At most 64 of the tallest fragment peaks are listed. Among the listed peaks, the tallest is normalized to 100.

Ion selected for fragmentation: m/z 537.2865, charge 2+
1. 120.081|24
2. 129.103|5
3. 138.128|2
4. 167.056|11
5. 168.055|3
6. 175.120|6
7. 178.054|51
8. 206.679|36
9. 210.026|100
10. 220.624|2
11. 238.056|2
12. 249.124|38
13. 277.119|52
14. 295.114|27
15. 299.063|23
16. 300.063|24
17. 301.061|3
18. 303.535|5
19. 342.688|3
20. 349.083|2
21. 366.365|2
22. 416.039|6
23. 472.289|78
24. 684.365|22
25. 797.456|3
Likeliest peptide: FEIPDPTVR, very strong, 99%
Cleavages seen: 4 of 8; Protein's organism: Pyrococcus furiosus; Observed mass: 1072.558 Da; Order not fixed by the main ion series: F1-E2, P4-D5, P6-V8
Fragment assignments: 175.120 y1, 472.289 y4, 684.365 y6, 342.688 y6++, 797.456 y7, 277.119 b2, 249.124 a2, 120.081 imm. F

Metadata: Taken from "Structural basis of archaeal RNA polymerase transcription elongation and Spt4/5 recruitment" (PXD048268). Sample source (organism): Pyrococcus furiosus. Sample conditions: material: His-tag affinity eluate from cell lysate; genotype: His-tagged rpoD (RNA polymerase subunit D); treatment: pulldown bait: His-tagged RNA polymerase; time: 12 hours growth; medium: half-strength SME with yeast extract, peptone, pyruvate; setting: 95 °C, anaerobic. The digesting enzyme was trypsin. The mass spectrometer was Q Exactive HF.